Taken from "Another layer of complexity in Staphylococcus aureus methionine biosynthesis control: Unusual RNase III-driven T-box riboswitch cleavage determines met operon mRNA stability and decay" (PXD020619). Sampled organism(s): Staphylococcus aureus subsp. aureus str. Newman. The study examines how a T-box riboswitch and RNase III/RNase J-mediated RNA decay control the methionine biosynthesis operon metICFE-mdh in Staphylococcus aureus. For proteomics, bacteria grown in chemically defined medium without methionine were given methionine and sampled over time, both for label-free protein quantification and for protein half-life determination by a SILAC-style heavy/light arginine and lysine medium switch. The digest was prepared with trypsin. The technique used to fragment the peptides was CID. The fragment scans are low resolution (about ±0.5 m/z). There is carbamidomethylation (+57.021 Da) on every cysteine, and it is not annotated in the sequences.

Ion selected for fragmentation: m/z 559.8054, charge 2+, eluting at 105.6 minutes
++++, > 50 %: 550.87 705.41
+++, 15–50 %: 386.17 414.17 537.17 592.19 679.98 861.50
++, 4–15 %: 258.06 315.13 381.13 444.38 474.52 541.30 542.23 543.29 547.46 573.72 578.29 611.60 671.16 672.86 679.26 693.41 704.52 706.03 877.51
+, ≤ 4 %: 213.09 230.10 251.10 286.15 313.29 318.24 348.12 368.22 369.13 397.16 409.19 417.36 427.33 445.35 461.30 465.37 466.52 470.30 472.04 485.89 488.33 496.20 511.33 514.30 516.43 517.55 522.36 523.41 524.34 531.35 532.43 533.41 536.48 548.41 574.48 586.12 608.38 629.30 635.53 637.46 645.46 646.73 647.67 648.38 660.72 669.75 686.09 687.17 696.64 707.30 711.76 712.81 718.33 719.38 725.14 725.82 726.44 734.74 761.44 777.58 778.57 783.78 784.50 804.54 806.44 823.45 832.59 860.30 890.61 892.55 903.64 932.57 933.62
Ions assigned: 705.41: y5, 804.54: y6, 861.50: y7, 932.57: y8, 258.06: b2, 315.13: b3, 414.17: b4, 230.10: a2, 386.17: a4, 550.87: parent-H2O^2, 933.62: y8 isotope
Peptide matches:
1. WAGVPFYIR(+10.01) [0.99]
PTMs: a heavy SILAC label on R9; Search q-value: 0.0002; Species: Staphylococcus aureus; Observed mass: 1117.596 Da